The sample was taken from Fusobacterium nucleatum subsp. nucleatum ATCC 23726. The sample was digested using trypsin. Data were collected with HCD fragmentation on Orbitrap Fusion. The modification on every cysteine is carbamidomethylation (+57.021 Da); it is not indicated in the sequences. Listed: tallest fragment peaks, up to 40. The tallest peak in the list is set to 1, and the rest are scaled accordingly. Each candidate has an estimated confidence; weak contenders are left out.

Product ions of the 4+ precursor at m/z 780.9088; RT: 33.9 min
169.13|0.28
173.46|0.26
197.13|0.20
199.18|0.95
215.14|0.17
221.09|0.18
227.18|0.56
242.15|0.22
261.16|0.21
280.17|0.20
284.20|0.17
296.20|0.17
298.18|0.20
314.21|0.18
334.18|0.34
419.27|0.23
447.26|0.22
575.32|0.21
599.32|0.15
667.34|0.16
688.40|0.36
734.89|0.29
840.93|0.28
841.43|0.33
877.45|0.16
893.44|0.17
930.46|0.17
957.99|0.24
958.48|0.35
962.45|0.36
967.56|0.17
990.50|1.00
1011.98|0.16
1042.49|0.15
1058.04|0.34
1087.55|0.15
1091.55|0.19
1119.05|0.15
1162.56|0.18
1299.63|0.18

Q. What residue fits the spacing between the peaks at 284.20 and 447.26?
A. For a gap of 163.06, the match is tyrosine (Y), with residue mass 163.06.

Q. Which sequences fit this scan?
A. ILGYLQPVTLVSTFM(ox)AAHATPPEYKDNK
Match probability: 99%

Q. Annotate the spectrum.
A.
| m/z | ion |
|---|---|
| 261.16 | y2 |
| 667.34 | y5 |
| 334.18 | y5²⁺ |
| 893.44 | y7 |
| 990.50 | y8 |
| 1091.55 | y9 |
| 1162.56 | y10 |
| 1299.63 | y11 |
| 962.45 | y17²⁺ |
| 1011.98 | y18²⁺ |
| 1119.05 | y20²⁺ |
| 227.18 | b2 |
| 284.20 | b3 |
| 447.26 | b4 |
| 688.40 | b6 |
| 930.46 | y17-CH4SO²⁺ |
| 967.56 | b9-H2O |
| 199.18 | a2 |
| 419.27 | a4 |
| 169.13 | internal PV-CO |
| 197.13 | internal PV |
| 215.14 | internal TL |
| 221.09 | internal GY |
| 242.15 | internal LQ |
| 280.17 | internal PVT-H2O |
| 296.20 | internal VTL-H2O |
| 298.18 | internal PVT |
| 314.21 | internal VTL |

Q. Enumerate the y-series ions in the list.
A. y2, y5, y7, y8, y9, y10, y11, y17, y18 and y20.

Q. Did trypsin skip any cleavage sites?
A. After K25; 1 in total.

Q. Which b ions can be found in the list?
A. b2, b3, b4 and b6.

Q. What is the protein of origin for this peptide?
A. Imidazolonepropionase (hutI, Q8RFG1), residues 167 to 194.